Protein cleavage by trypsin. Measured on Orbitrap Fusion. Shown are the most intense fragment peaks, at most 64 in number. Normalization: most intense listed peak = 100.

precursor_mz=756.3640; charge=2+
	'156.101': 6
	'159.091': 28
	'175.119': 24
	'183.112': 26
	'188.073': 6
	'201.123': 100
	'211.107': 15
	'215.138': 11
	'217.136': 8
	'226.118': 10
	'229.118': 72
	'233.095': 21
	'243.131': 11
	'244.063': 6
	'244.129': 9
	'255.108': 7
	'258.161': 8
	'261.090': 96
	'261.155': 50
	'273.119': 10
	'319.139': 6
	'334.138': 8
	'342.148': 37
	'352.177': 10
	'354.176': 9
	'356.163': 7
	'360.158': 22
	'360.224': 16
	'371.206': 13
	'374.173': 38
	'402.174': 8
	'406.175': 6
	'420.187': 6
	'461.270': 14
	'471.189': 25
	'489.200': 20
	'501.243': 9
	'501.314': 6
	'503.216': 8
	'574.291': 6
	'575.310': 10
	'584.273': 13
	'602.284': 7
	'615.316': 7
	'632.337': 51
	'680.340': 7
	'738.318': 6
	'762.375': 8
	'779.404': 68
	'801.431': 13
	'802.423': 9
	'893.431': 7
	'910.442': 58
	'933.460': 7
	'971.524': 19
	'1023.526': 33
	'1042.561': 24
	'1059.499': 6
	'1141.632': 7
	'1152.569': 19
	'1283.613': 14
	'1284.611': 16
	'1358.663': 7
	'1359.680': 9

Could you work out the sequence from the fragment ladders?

Since the precursor at m/z 756.3640 has charge 2+, its neutral mass is 1510.713 Da.

The y ions, taken from the C-terminus, build up from water plus a proton (19.018):
y2 261.155: +242.137 = a gap consistent with E + L/I, or K + N
y3 360.224: +99.069 = V
y4 461.270: +101.046 = T
y5 575.310: +114.040 = N
y6 632.337: +57.027 = G
y7 779.404: +147.067 = F
y8 910.442: +131.038 = M
y9 1023.526: +113.084 = L/I
y10 1152.569: +129.043 = E
y11 1283.613: +131.044 = M
From the final y ion to the full peptide (MH+): 228.11 = a gap consistent with D + L/I, or E + V, or M + P

b-ion series, N-terminus onward, starting at 1.007 (a proton):
b2 229.118: +228.111 = a gap consistent with D + L/I, or E + V, or M + P
b3 360.158: +131.040 = M
b4 489.200: +129.042 = E
b5 602.284: +113.084 = L/I

Putting the steps together: [228.111]MELMFGNTV[242.137]. This is not a full sequence. Mass does not tell L from I, so L stands for either.

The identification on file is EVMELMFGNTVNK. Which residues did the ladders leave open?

228.111: EV, 228.111 by calculation
242.137: NK, 242.138 by calculation
The peptide's calculated mass is 1510.716 Da.

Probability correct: 99%
Marked peaks:
ion	m/z
y(2)	261.155
y(3)	360.224
y(4)	461.270
y(5)	575.310
y(6)	632.337
y(7)	779.404
y(8)	910.442
y(9)	1023.526
y(10)	1152.569
y(11)	1283.613
b(2)	229.118
b(3)	360.158
b(4)	489.200
b(5)	602.284
y(2)-NH3	244.129
y(7)-NH3	762.375
b(2)-H2O	211.107
b(3)-H2O	342.148
b(4)-H2O	471.189
b(5)-H2O	584.273
a(2)	201.123
a(5)	574.291
internal-EL-CO	215.138
internal-ME-CO	233.095
internal-EL	243.131
internal-GNT-H2O	255.108
internal-ME	261.090
internal-GNT	273.119
internal-FGN	319.139
internal-MEL-H2O	356.163
internal-MEL	374.173
internal-FGNT	420.187
y(11) isotope	1284.611